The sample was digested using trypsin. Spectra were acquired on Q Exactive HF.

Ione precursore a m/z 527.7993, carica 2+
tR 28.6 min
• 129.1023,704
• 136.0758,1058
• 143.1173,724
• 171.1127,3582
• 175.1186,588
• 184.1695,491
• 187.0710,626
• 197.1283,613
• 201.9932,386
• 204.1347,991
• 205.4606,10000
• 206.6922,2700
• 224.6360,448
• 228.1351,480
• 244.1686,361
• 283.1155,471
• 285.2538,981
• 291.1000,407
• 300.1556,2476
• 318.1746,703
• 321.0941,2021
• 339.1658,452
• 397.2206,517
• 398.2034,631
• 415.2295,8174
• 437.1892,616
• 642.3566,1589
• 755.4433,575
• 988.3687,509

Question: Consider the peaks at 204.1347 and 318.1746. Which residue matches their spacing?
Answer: Between the peaks lies a gap of 114.0399, matching asparagine (N), for which the residue mass is 114.0429.

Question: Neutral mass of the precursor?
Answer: From (m/z − 1.00728) × 2 we get 1053.584 Da.

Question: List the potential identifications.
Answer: LGEINLPNGK 0.99

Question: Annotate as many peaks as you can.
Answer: y1-H2O 129.1023 | a2 143.1173 | b2 171.1127 | GE internal 187.0710 | y2 204.1347 | IN internal 228.1351 | b3 300.1556 | y3 318.1746 | y4-H2O 397.2206 | y4-NH3 398.2034 | y4 415.2295 | y6 642.3566 | y7 755.4433

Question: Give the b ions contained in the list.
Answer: b2 and b3.

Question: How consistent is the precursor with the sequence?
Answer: The m/z should be 527.7982 in theory, so the error is +2.1 ppm.

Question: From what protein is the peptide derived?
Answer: Uncharacterized protein (PF1987, Q8TZK4), residues 36 to 45.

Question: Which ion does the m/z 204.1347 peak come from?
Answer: m/z 204.1347 is y2: the last 2 residues (GK), charge 1+.